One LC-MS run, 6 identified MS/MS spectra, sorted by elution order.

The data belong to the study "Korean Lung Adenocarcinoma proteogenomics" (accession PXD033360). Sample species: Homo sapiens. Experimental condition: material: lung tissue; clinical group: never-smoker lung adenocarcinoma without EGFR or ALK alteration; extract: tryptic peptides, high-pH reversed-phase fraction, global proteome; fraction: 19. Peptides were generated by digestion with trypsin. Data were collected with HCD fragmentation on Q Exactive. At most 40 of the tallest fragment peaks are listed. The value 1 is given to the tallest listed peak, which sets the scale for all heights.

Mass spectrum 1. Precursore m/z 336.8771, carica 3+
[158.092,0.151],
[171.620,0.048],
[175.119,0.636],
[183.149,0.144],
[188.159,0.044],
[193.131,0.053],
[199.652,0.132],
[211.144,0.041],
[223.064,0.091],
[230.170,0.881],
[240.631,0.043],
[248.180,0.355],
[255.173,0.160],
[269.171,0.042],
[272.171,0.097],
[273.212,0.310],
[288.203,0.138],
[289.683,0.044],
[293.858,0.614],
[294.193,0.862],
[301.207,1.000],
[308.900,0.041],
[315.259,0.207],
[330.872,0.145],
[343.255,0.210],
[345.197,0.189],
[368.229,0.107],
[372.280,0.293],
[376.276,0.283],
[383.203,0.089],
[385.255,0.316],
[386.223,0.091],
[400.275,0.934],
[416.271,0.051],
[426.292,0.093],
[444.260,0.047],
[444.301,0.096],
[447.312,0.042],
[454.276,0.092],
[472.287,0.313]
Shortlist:
  (tmt)-AVHSPIR (0.99)
What each peak is:
301.21  b1
400.28  b2
230.17  intact tag
175.12  y1
385.26  y3
472.29  y4
273.21  a1
372.28  a2
158.09  y1-17
330.87  precursor-18^3+
183.15  internal PI-28
288.20  y2
368.23  y3-17
454.28  y4-18
193.13  y3^2+
269.17  b3^2+
211.14  internal PI

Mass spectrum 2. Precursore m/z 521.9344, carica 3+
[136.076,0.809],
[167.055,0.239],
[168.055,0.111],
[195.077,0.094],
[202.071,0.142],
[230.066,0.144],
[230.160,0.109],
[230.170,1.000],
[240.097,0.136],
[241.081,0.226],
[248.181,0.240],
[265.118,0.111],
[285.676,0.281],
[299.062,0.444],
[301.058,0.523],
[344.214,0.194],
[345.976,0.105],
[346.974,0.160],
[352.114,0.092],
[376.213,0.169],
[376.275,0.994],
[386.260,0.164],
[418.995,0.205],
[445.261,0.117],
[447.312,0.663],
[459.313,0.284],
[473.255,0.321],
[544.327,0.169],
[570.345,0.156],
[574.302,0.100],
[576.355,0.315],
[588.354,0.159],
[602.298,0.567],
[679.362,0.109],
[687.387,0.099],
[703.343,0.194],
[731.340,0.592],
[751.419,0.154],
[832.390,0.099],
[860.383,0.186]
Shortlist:
  (tmt)-NEEEEQEAK(tmt) (0.99)
What each peak is:
230.17  intact tag
376.28  y1
447.31  y2
731.34  b4
602.30  b3
473.26  b2
576.36  y3
703.34  a4
344.21  b1
860.38  b5
445.26  a2
574.30  a3
832.39  a5
687.39  y4-17

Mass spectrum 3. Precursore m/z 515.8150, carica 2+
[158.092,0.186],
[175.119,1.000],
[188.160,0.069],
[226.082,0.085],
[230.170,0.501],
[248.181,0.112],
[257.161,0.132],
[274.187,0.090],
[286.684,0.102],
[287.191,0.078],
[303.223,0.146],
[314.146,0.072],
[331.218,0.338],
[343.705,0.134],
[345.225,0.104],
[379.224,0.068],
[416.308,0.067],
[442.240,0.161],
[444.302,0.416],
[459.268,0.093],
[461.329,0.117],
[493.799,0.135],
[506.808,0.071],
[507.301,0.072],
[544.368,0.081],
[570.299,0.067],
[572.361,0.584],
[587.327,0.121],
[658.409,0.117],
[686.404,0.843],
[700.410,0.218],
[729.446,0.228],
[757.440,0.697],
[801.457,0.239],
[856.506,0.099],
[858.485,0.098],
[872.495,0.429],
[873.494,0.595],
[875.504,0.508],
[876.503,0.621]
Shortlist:
  (tmt)-TLQNAVR (0.99)
What each peak is:
175.12  y1
686.40  b4
757.44  b5
572.36  b3
230.17  intact tag
444.30  b2
331.22  b1
729.45  a5
700.41  y6
158.09  y1-17
442.24  y4-17
303.22  a1
257.16  y2-17
587.33  y5
658.41  a4
345.23  y3
856.51  b6
459.27  y4
274.19  y2
544.37  a3
507.30  precursor-17^2+
314.15  internal QNA
506.81  precursor-18^2+
570.30  y5-17
416.31  a2

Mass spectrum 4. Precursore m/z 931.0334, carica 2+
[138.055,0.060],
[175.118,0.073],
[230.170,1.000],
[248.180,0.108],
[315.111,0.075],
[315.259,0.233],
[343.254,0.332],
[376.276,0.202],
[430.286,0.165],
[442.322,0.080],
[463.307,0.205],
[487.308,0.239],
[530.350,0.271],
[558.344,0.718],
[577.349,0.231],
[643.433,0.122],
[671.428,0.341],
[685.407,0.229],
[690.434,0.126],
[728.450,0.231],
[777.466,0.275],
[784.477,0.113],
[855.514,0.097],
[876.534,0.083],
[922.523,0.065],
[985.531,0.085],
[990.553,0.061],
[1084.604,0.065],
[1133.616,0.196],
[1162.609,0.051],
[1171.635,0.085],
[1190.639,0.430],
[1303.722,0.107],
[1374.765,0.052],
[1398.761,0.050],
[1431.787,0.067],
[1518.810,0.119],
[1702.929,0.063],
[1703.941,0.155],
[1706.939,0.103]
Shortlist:
  (tmt)-ISGAIGPC(cam)VSLNSK(tmt) (0.99)
What each peak is:
230.17  intact tag
558.34  b4
1190.64  y9
671.43  b5
343.25  b1
777.47  y5
530.35  a4
487.31  b3
315.26  a1
577.35  y3
728.45  b6
463.31  y2
376.28  y1
1133.62  y8
430.29  b2
690.43  y4
643.43  a5
1518.81  y13
1303.72  y10
985.53  b8
1171.64  b10
876.53  y6
315.11  internal GPC(cam)
1431.79  y12
922.52  precursor-17^2+
1084.60  b9
1374.77  y11
1398.76  b12

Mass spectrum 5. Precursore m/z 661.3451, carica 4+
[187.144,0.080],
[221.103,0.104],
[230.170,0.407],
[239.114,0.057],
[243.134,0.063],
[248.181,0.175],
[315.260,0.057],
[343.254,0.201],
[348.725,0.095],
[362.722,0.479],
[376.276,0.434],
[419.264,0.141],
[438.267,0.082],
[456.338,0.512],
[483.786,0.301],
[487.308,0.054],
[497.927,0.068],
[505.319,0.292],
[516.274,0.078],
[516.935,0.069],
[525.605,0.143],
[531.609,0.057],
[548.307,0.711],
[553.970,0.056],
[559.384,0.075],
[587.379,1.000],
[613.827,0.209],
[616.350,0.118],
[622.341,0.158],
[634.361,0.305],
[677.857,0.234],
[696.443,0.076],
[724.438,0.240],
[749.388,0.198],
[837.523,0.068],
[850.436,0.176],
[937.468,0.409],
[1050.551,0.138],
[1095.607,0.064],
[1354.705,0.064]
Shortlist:
  (tmt)-LLMHLEEMQHTISTDEEK(tmt) (0.99)
What each peak is:
587.38  b3
548.31  b7^2+
456.34  b2
362.72  b4^2+
376.28  y1
937.47  y6
230.17  intact tag
634.36  y3
483.79  b6^2+
505.32  y2
724.44  b4
677.86  b9^2+
613.83  b8^2+
343.25  b1
749.39  y4
850.44  y5
419.26  b5^2+
1050.55  y7
616.35  y3-18
221.10  internal HT-18
696.44  a4
559.38  a3
497.93  b10^3+
837.52  b5
1354.71  b9
1095.61  b7
243.13  internal LE
315.26  a1
239.11  internal HT
531.61  b11^3+
487.31  y2-18

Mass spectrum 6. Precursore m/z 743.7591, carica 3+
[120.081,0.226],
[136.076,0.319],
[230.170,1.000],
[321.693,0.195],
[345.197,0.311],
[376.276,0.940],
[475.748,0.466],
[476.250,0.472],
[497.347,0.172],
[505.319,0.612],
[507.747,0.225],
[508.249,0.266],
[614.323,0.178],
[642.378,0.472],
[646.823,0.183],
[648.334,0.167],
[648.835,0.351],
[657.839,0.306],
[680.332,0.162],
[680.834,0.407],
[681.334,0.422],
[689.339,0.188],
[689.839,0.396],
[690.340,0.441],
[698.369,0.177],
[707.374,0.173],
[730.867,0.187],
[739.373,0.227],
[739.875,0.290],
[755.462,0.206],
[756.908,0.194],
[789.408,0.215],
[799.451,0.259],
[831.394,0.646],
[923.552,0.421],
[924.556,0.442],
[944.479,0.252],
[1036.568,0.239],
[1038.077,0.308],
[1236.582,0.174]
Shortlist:
  (tmt)-DLEEDLYELFK(tmt)K(tmt) (0.90)
What each peak is:
230.17  intact tag
376.28  y1
831.39  b5
136.08  imm(Y)
345.20  b1
944.48  b6
120.08  imm(F)
1236.58  b8
497.35  y4^2+